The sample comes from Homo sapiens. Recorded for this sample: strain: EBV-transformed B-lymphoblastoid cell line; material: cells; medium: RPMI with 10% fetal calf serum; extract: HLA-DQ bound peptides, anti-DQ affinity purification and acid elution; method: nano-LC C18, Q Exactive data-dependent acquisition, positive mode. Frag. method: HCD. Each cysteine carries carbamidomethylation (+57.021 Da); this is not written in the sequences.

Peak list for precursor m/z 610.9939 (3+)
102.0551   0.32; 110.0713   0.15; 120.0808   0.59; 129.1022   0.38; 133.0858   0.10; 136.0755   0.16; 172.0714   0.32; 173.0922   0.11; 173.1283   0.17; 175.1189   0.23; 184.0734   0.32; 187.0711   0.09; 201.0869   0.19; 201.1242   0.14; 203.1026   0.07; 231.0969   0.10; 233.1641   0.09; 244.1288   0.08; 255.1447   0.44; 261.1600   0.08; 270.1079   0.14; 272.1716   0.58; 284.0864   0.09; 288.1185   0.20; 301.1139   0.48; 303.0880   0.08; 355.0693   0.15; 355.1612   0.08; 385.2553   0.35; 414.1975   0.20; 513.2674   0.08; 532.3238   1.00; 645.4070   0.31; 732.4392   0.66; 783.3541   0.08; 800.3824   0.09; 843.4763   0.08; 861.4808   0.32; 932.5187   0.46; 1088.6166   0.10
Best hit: NGELVTEGVAESLFLPR
Estimated probability: 99%
Mods: none
Mass error: +4.1 ppm
Explained intensity: 85%
Bond coverage: 14 of 16
Precursor neutral mass: 1829.960 Da
Residues whose order the peaks leave open: N1-G2, T6-E7
Identified fragments: imm E (102.0551) | imm F (120.0808) | b2 (172.0714) | int. AE-CO (173.0922) | int. VT-CO (173.1283) | y1 (175.1189) | int. GE (187.0711) | int. AE (201.0869) | int. VT (201.1242) | int. TE-CO (203.1026) | int. TE (231.0969) | int. LF-CO (233.1641) | y2-NH3 (255.1447) | int. LF (261.1600) | int. TEG-H2O (270.1079) | y2 (272.1716) | b3-NH3 (284.0864) | int. TEG (288.1185) | b3 (301.1139) | y3 (385.2553) | b4 (414.1975) | b5 (513.2674) | y4 (532.3238) | y5 (645.4070) | y6 (732.4392) | b8-NH3 (783.3541) | b8 (800.3824) | y7-H2O (843.4763) | y7 (861.4808) | y8 (932.5187) | y10 (1088.6166)